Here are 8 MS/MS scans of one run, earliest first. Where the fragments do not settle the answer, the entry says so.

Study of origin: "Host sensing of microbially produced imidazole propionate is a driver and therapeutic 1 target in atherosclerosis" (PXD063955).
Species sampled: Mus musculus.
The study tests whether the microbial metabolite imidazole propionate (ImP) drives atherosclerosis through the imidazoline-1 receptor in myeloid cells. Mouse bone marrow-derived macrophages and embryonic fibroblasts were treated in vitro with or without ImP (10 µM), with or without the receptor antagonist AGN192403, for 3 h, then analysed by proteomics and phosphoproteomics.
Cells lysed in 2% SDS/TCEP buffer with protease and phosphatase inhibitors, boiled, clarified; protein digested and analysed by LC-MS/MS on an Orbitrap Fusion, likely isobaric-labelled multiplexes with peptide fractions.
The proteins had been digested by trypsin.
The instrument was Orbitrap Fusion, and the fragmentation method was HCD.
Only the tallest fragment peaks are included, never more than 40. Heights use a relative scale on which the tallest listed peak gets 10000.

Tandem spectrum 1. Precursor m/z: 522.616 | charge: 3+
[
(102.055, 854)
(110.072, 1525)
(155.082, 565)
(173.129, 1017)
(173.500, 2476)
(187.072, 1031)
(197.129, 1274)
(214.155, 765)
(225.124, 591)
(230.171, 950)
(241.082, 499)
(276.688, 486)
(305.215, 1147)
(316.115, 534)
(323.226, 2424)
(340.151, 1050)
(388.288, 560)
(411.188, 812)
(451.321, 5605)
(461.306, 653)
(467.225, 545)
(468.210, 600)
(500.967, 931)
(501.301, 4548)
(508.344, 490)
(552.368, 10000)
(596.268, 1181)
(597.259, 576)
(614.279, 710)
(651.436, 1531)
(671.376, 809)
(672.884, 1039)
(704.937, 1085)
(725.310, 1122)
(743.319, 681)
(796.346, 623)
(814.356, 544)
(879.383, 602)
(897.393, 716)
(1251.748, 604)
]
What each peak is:
  451.321 y1 +K[+304.2071]
  552.368 y2 +T
  276.688 y2^2
  651.436 y3 +V
  614.279 b6
  743.319 b7 +E
  814.356 b8 +A
  225.124 b2-NH3
  340.151 b3-NH3
  411.188 b4-NH3
  467.225 b5-H2O
  468.210 b5-NH3
  596.268 b6-H2O
  725.310 b7-H2O
  796.346 b8-H2O
  897.393 b9-H2O
  214.155 a2
  187.072 internal DA
  316.115 internal GEE
  102.055 imm E
  305.215 intact tag
Leading candidate: QLDAGEEATVTK[+304.2071]
ID confidence: firm
Other contenders: none
Formula: C60[13C]7H113N15[15N]2O25
Matched intensity: 58%
Bonds covered: 6 of 11
Neutral mass: 1564.826 Da

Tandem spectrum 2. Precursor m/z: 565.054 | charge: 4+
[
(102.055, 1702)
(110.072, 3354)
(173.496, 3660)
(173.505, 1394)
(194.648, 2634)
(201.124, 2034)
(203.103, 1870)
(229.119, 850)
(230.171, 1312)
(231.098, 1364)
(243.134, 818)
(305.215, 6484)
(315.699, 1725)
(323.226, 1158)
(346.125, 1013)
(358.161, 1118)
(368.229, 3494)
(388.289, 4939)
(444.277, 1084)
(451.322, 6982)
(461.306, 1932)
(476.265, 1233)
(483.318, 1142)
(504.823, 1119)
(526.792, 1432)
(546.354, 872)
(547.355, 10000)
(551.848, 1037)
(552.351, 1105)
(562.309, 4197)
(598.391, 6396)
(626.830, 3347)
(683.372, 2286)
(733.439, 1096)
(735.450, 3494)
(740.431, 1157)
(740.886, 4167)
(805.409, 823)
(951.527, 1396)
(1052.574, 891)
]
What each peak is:
  451.322 y1 +K[+304.2071]
  598.391 y2 +F
  735.450 y3 +H
  368.229 y3^2
  951.527 y5 +SE
  476.265 y5^2
  1052.574 y6 +T
  526.792 y6^2
  562.309 y7^2 +A
  626.830 y8^2 +E
  683.372 y9^2 +L
  740.886 y10^2 +D
  805.409 y11^2 +E
  547.355 b2 +NK[+304.2071]
  315.699 b3-H2O^2
  201.124 internal DL-CO
  203.103 internal TE-CO
  229.119 internal DL
  231.098 internal TE
  243.134 internal LE
  346.125 internal TED
  358.161 internal EDL
  102.055 imm E
  110.072 imm H
  305.215 intact tag
Leading candidate: NK[+304.2071]TEDLEATSEHFK[+304.2071]
ID confidence: firm
Other contenders: none
Formula: C86[13C]14H159N21[15N]4O33
Matched intensity: 74%
Bonds covered: 11 of 13
Neutral mass: 2256.187 Da

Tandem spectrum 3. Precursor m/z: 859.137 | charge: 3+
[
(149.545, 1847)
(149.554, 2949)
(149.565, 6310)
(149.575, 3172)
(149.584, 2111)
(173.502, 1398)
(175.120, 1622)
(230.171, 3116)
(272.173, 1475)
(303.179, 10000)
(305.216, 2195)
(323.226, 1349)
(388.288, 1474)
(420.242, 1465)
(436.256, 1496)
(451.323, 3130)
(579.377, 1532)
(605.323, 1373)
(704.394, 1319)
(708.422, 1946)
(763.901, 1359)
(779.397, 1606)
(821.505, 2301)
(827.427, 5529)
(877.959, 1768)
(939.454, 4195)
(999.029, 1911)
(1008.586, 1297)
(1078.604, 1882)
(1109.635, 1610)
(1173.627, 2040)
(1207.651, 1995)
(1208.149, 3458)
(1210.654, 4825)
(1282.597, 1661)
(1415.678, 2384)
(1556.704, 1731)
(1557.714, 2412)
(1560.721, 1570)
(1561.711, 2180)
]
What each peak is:
  451.323 y1 +K[+304.2071]
  579.377 y2 +Q
  708.422 y3 +E
  821.505 y4 +L
  1078.604 y13^2
  420.242 b1 +[+304.2071]-D
  763.901 b8^2
  877.959 b10^2 +Q[+0.9840]V
  999.029 b12^2 +LE
  305.216 intact tag
Leading candidate: [+304.2071]-DEASEEK[+304.2071]EQ[+0.9840]VLEQK[+304.2071]
ID confidence: tentative
Other contenders: [+304.2071]-DEASEEK[+304.2071]EQVLEQK[+304.2071] selected as M+1, speculative
Either deamidation, or the instrument picked a heavier isotope.
Neutral mass: 2574.389 Da

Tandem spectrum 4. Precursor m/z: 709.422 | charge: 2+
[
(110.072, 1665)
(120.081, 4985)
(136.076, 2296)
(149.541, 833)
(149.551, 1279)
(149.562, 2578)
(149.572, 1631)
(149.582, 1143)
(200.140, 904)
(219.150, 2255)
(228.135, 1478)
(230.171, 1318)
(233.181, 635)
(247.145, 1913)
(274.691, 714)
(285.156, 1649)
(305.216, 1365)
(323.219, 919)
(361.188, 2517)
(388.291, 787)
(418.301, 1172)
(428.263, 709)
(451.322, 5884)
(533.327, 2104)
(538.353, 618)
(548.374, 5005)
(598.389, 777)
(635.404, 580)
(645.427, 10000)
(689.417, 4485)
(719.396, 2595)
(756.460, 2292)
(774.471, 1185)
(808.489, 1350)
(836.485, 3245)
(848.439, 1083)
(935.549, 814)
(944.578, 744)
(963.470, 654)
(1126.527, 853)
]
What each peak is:
  451.322 y1 +K[+304.2071]
  548.374 y2 +P
  645.427 y3 +P
  774.471 y4 +E
  944.578 y6 +GI
  247.145 b2 +FV
  361.188 b3 +N
  756.460 y4-H2O
  219.150 a2
  200.140 internal NL-CO
  228.135 internal NL
  285.156 internal NLG
  120.081 imm F
  305.216 intact tag
Leading candidate: FVNLGIEPPK[+304.2071]
ID confidence: firm
Other contenders: none
Formula: C61[13C]7H109N13[15N]2O17
Matched intensity: 53%
Bonds covered: 7 of 9
Neutral mass: 1416.829 Da

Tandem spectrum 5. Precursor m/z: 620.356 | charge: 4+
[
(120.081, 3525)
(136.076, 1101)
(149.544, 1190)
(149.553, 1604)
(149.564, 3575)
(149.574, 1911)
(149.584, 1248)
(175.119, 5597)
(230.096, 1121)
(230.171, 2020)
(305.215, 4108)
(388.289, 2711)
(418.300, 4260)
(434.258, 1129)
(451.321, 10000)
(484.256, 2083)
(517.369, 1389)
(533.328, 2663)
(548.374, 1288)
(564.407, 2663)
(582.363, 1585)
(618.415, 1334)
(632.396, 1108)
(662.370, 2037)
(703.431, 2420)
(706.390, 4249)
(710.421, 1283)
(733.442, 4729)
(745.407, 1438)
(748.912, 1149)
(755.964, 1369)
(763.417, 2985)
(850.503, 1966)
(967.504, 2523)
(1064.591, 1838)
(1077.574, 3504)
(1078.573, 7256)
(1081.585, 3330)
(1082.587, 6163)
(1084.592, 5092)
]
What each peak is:
  451.321 y1 +K[+304.2071]
  582.363 y2 +M
  710.421 y3 +Q
  967.504 y5 +PC[+57.0215]
  484.256 y5^2
  418.300 b1 +[+304.2071]-L
  517.369 b2 +V
  618.415 b3 +T
  733.442 b4 +D
  755.964 b8^2
  120.081 imm F
  305.215 intact tag
Leading candidate: [+304.2071]-LVTDPTFK[+304.2071]PC[+57.0215]QMK[+304.2071] selected as M+1
ID confidence: firm
Other contenders: none
Formula: C93[13C]21H188N20[15N]6O29S2
Matched intensity: 34%
Bonds covered: 8 of 12
Neutral mass: 2477.395 Da (M+1 peak)

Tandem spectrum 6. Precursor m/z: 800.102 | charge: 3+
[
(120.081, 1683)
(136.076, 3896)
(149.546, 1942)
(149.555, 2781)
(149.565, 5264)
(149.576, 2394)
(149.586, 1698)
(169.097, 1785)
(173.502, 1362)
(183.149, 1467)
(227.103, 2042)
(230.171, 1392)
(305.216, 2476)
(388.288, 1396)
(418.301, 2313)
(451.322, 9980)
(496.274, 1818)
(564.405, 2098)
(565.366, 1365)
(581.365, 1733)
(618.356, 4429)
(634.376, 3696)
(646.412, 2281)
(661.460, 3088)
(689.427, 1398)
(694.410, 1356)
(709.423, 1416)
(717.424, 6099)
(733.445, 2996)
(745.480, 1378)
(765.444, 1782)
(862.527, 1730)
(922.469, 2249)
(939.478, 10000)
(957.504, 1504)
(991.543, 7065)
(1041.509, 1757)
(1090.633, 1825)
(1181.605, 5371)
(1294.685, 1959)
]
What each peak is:
  451.322 y1 +K[+304.2071]
  565.366 y2 +N
  694.410 y3 +Q[+0.9840]
  765.444 y4 +A
  991.543 y6 +PE
  496.274 y6^2
  418.301 b1 +[+304.2071]-I
  581.365 b2 +Y
  709.423 b4 +GA
  939.478 b6 +DD
  1181.605 b8 +IE
  1294.685 b9 +L
  227.103 internal PE
  136.076 imm Y
  305.216 intact tag
Leading candidate: [+304.2071]-IYGADDIELLPEAQ[+0.9840]NK[+304.2071]
ID confidence: good
Other contenders: none
Formula: C95[13C]14H174N20[15N]4O35
Matched intensity: 48%
Bonds covered: 11 of 15
Neutral mass: 2397.284 Da

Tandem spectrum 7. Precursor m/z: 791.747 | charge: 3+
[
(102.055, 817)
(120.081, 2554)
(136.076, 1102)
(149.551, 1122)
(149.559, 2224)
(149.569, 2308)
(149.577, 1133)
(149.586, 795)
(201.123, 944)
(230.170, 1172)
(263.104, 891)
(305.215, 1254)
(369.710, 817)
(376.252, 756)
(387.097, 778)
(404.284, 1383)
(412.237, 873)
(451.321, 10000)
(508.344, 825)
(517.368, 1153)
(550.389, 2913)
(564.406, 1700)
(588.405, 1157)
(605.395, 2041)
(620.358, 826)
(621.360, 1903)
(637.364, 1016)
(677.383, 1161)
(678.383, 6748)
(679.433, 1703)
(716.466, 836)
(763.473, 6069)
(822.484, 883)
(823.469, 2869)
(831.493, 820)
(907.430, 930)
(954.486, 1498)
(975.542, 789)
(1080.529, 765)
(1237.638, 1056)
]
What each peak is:
  451.321 y1 +K[+304.2071]
  823.469 y5
  412.237 y5^2
  637.364 b3 +[+304.2071]-GQF
  954.486 b6 +TTD
  120.081 imm F
  305.215 intact tag
Leading candidate: [+304.2071]-GQFTTDFDFSVPGSMK[+304.2071] selected as M+1
ID confidence: fair
Other contenders: none
Neutral mass: 2372.219 Da (M+1 peak)

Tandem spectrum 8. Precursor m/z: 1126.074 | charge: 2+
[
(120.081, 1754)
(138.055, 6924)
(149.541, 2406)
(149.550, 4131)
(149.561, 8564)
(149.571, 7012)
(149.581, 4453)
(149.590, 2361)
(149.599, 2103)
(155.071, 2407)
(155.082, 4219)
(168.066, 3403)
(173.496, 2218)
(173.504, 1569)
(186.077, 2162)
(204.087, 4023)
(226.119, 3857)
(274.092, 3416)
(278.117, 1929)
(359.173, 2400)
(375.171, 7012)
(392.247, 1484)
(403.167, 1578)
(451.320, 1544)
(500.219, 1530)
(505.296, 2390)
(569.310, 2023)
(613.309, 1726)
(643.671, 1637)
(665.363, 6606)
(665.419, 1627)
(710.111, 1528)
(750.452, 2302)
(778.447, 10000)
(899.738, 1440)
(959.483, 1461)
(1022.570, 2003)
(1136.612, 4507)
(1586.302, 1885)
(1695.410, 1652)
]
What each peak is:
  278.117 y3 +GAM
  375.171 y4 +P
  392.247 b1 +[+304.2071]-S
  665.363 b3 +LC[+57.0215]
  778.447 b4 +I
  1022.570 b6 +PF
  1136.612 b7 +N
  750.452 a4
  226.119 internal PGA
  359.173 internal PFN
  403.167 internal LC[+57.0215]E
  500.219 internal PLC[+57.0215]E
  569.310 internal PFNPL
  120.081 imm F
Leading candidate: [+304.2071]-SLC[+57.0215]IPFNPLC[+57.0215]ELQPGAM
ID confidence: fair
Other contenders: none
Neutral mass: 2250.133 Da